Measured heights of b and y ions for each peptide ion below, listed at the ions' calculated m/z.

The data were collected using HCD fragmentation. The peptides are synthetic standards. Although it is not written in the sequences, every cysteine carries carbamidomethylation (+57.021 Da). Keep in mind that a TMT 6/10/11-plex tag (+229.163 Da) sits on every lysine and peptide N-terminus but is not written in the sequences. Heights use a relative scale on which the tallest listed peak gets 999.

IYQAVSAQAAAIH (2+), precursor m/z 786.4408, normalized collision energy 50
156.077 | 999 <y1>
269.161 | 40 <y2>
343.254 | 440 <b1>
506.318 | 340 <b2>
634.376 | 529 <b3>
705.413 | 400 <b4>
804.482 | 90 <b5>
891.514 | 50 <b6>
962.551 | 10 <b7>

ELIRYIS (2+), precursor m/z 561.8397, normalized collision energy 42
106.050 | 40 <y1>
219.134 | 50 <y2>
359.213 | 450 <b1>
371.245 | 949 <b4(2+)>
452.776 | 170 <b5(2+)>
472.297 | 999 <b2>
509.318 | 70 <b6(2+)>
538.298 | 70 <y4>
585.381 | 450 <b3>
651.382 | 60 <y5>
741.482 | 20 <b4>
764.466 | 170 <y6>
904.545 | 30 <b5>

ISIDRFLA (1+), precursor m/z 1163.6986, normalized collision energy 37
343.254 | 509 <b1>
430.286 | 529 <b2>
506.309 | 999 <y4>
543.370 | 200 <b3>
621.336 | 60 <y5>
658.397 | 709 <b4>
734.420 | 30 <y6>
814.498 | 230 <b5>
821.452 | 70 <y7>
961.567 | 50 <b6>
1074.651 | 80 <b7>

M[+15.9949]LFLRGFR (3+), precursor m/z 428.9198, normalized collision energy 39
175.119 | 644 <y1>
268.159 | 67 <y4(2+)>
322.187 | 133 <y2>
324.701 | 133 <y5(2+)>
377.206 | 333 <b1>
379.209 | 999 <y3>
398.235 | 222 <y6(2+)>
454.777 | 577 <y7(2+)>
482.286 | 133 <b6(2+)>
490.290 | 311 <b2>
535.310 | 44 <y4>
637.358 | 67 <b3>
906.543 | 22 <b5>
908.547 | 22 <y7>

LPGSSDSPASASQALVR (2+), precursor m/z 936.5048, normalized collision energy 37
175.119 | 170 <y1>
274.187 | 30 <y2>
343.254 | 999 <b1>
387.271 | 20 <y3>
440.307 | 20 <b2>
458.309 | 40 <y4>
497.328 | 20 <b3>
500.283 | 10 <y10(2+)>
584.361 | 40 <b4>
586.367 | 20 <y5>
673.399 | 40 <y6>
744.436 | 30 <y7>
765.381 | 70 <y16(2+)>
786.419 | 130 <b6>
831.468 | 50 <y8>
873.452 | 70 <b7>
902.505 | 30 <y9>
999.558 | 170 <y10>
1041.541 | 20 <b9>
1086.590 | 330 <y11>
1128.573 | 10 <b10>
1199.611 | 10 <b11>
1201.617 | 30 <y12>
1288.649 | 30 <y13>
1375.681 | 20 <y14>
1432.703 | 30 <y15>
1529.755 | 280 <y16>

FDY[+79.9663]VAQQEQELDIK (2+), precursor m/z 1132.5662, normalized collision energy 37
376.276 | 679 <y1>
377.239 | 190 <b1>
489.360 | 999 <y2>
492.266 | 709 <b2>
604.387 | 240 <y3>
717.471 | 190 <y4>
735.295 | 410 <b3>
834.364 | 320 <b4>
846.513 | 100 <y5>
905.401 | 240 <b5>
974.572 | 130 <y6>
1033.459 | 210 <b6>
1103.615 | 100 <y7>
1161.518 | 100 <b7>
1231.673 | 80 <y8>
1290.561 | 90 <b8>
1430.769 | 100 <y10>
1529.837 | 60 <y11>